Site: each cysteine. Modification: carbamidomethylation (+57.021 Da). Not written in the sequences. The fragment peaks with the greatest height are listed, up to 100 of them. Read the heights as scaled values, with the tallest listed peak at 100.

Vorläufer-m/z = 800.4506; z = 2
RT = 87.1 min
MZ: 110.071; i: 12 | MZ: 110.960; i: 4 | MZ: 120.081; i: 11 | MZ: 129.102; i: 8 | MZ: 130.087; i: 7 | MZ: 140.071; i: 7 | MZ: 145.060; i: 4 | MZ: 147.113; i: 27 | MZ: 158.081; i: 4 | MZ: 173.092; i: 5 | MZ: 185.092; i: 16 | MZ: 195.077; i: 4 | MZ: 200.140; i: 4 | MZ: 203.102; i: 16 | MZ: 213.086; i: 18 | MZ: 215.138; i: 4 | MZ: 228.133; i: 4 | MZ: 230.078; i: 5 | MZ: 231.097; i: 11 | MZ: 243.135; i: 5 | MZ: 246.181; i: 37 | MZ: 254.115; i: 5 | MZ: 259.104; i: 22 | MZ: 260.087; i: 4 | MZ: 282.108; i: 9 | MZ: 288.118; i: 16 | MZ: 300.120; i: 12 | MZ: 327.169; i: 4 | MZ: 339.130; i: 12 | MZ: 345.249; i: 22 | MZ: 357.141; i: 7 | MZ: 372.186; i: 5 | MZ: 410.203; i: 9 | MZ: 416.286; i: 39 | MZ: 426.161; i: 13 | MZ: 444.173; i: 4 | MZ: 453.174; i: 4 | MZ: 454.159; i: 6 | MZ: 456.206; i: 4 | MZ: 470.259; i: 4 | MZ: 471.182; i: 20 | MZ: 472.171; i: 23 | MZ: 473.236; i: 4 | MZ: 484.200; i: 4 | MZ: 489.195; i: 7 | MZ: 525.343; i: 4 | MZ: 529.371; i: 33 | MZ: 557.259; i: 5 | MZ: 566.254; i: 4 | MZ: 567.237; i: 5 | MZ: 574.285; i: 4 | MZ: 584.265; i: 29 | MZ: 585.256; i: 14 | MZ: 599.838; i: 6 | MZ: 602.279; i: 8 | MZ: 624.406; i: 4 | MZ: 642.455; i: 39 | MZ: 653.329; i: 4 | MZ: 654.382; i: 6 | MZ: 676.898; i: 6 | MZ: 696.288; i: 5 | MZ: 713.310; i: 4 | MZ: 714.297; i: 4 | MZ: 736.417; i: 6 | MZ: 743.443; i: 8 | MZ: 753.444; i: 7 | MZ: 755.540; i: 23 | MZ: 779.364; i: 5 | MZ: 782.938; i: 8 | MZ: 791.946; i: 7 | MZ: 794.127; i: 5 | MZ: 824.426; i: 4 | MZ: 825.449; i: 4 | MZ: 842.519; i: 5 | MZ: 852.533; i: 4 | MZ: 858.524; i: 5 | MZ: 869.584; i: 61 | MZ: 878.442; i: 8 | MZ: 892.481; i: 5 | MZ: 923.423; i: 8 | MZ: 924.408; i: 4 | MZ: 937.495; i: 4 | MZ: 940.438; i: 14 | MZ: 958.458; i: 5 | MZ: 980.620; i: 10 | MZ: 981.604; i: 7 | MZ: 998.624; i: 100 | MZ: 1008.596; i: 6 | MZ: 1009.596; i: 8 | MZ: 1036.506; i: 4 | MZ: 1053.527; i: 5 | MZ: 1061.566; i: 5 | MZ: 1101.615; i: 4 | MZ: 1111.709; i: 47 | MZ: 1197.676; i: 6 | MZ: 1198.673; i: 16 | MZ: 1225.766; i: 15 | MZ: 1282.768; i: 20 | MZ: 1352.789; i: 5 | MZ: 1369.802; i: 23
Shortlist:
  ETSGNLENLLLAVVK | 99%
Formula: C70H122N18O24; Backbone bonds with an ion: 12 of 14; Species: Rattus norvegicus; Neutral mass: 1598.887 Da; Order not fixed by the main ion series: E1-T2, G4-N5
Fragment assignments: {"y1-H2O": 129.102, "y1-NH3": 130.087, "int SG": 145.060, "y1": 147.113, "int NL-CO": 200.140, "a2": 203.102, "b2-H2O": 213.086, "int LE-CO": 215.138, "int NL": 228.133, "b2": 231.097, "int LE": 243.135, "y2": 246.181, "int SGN": 259.104, "b3-H2O": 300.120, "y3": 345.249, "b4-H2O": 357.141, "int SGNL": 372.186, "y4": 416.286, "int LENL": 470.259, "b5-H2O": 471.182, "b5-NH3": 472.171, "b5": 489.195, "y5": 529.371, "a6": 574.285, "b6-H2O": 584.265, "b6-NH3": 585.256, "b6": 602.279, "y6": 642.455, "y13-NH3²⁺": 676.898, "b7-H2O": 713.310, "b7-NH3": 714.297, "y7": 755.540, "y8": 869.584, "b9-H2O": 940.438, "y9-H2O": 980.620, "y9-NH3": 981.604, "y9": 998.624, "b10-H2O": 1053.527, "y10": 1111.709, "y12": 1282.768, "y13-NH3": 1352.789, "y13": 1369.802}

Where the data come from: The biological source of the sample is Rattus norvegicus. Experimental condition: material: decellularized polycaprolactone fiber reinforced biotube. enzyme=trypsin. The instrument was Orbitrap Fusion, and the fragmentation method was HCD.